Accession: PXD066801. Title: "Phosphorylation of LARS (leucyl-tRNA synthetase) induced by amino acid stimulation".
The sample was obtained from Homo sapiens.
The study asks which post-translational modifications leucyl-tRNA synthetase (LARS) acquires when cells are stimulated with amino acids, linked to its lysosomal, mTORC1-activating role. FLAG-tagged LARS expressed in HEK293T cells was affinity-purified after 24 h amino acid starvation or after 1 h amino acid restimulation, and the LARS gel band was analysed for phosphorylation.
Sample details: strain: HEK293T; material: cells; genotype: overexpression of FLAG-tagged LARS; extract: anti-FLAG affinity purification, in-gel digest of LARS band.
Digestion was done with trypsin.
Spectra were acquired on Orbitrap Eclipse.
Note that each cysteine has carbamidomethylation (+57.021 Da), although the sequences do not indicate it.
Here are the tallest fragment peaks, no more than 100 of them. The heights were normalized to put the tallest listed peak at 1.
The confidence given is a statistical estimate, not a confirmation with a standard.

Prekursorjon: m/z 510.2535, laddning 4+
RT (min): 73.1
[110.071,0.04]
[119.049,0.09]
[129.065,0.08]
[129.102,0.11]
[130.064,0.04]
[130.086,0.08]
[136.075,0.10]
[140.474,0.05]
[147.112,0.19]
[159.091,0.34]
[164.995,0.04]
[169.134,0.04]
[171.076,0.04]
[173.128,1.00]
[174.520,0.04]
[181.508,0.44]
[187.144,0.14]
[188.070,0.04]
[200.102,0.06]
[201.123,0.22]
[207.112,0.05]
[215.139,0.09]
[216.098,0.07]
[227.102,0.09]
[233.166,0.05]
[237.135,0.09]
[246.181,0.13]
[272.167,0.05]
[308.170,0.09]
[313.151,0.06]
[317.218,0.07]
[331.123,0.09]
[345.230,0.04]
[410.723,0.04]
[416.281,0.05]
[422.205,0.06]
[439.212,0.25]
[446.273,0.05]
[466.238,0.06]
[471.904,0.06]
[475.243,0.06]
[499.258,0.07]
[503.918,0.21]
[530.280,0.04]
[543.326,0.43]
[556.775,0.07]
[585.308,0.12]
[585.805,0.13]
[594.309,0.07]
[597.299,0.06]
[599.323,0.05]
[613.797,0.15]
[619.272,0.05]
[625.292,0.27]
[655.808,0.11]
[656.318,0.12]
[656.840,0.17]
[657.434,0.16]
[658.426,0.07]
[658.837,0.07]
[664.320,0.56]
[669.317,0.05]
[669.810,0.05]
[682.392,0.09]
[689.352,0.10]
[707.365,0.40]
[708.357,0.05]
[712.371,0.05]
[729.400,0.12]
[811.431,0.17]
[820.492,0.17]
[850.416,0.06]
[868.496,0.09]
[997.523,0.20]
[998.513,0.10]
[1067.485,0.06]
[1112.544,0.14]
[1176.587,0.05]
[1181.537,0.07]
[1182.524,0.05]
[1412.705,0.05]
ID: HVAMWPEQSDKWPTAVR (prob. 0.99)
Mods: none | Formula: C92H136N26O25S | Explained intensity: 30% | Organism: Homo sapiens
Peak assignments:
110.071 imm. H
159.091 imm. W
237.135 b2
272.167 y5++
308.170 b3
313.151 b5++
331.123 int(QSD)
345.230 y3
439.212 b4
446.273 y4
471.904 y12+++
530.280 y9++
543.326 y5
585.308 y10-H2O++
585.805 y10-NH3++
594.309 y10++
597.299 a5
625.292 b5
658.837 y11++
707.365 y12++
712.371 y6-NH3
729.400 y6